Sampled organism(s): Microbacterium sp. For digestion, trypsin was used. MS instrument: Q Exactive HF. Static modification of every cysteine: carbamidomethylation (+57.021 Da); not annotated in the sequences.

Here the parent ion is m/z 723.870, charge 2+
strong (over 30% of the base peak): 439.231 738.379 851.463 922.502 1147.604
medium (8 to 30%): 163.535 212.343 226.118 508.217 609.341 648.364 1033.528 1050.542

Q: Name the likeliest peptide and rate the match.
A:
  AGNGPQAIEAVTYR (0.99)

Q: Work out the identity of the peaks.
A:
226.118,internal PQ
439.231,y3
508.217,b6-NH3
609.341,y5
738.379,y6
851.463,y7
922.502,y8
1033.528,y9-NH3
1147.604,y10